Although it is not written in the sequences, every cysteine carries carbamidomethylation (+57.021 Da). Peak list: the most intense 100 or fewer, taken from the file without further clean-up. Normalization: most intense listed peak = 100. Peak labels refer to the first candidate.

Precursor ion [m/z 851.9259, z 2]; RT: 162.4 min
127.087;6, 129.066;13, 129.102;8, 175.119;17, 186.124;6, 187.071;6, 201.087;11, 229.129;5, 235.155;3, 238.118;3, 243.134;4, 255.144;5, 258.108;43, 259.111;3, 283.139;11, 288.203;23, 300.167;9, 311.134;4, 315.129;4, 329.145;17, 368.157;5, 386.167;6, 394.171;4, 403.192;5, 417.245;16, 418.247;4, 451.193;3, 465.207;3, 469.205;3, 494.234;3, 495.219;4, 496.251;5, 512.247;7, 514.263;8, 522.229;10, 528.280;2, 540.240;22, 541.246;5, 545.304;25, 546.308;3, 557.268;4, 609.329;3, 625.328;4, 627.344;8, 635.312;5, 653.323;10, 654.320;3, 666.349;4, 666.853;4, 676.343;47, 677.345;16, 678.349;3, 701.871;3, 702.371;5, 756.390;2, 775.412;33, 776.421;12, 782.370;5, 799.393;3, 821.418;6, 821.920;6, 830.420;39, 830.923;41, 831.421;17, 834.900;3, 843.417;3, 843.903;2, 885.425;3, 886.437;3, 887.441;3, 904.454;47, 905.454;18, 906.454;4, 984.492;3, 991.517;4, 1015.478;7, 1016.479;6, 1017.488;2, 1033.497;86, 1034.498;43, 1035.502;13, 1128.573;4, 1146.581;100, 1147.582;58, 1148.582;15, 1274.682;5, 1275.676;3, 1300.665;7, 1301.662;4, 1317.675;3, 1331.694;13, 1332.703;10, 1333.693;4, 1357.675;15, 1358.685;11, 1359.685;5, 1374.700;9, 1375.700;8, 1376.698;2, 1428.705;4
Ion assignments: 175.119 [y1], 288.203 [y2], 417.245 [y3], 545.304 [y4], 676.343 [y5], 775.412 [y6], 904.454 [y7], 1033.497 [y8], 1146.581 [y9], 1317.675 [y10], 1374.700 [y11], 129.066 [b2], 258.108 [b3], 329.145 [b4], 386.167 [b5], 557.268 [b6], 799.393 [b8], 528.280 [y4-17], 886.437 [y7-18], 1015.478 [y8-18], 1128.573 [y9-18], 1300.665 [y10-17], 1357.675 [y11-17], 1428.705 [y12-17], 311.134 [b4-18], 368.157 [b5-18], 540.240 [b6-17], 653.323 [b7-17], 782.370 [b8-17], 843.417 [precursor-17^2+], 187.071 [int(GE)], 201.087 [int(EA)], 229.129 [int(GK[Carbamyl])], 243.134 [int(LE)], 300.167 [int(AGK[Carbamyl])], 315.129 [int(GEAG)], 259.111 [b3 isotope], 418.247 [y3 isotope], 541.246 [b6-17 isotope], 546.308 [y4 isotope], 677.345 [y5 isotope], 678.349 [y5 2nd isotope], 776.421 [y6 isotope], 887.441 [y7-18 isotope], 905.454 [y7 isotope], 906.454 [y7 2nd isotope], 1016.479 [y8-18 isotope], 1017.488 [y8-18 2nd isotope], 1034.498 [y8 isotope], 1035.502 [y8 2nd isotope], 1147.582 [y9 isotope], 1148.582 [y9 2nd isotope], 1301.662 [y10-17 isotope], 1358.685 [y11-17 isotope], 1359.685 [y11-17 2nd isotope], 1375.700 [y11 isotope], 1376.698 [y11 2nd isotope]
Ranked matches: {"AGEAGK[Carbamyl]LEEVMQELR": 0.99}
PTMs: carbamylation on K6
Formula: C70H119N21O26S
Theoretical neutral mass: 1701.8356 Da
Mass error: +1.0 ppm
Cleavages seen: 13 of 14
Organism: Homo sapiens
Precursor neutral mass: 1701.837 Da

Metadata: The specimen is from Homo sapiens. Recorded for this sample: strain: LoVo. Peptides were generated by digestion with trypsin. MS2 fragmentation method: HCD.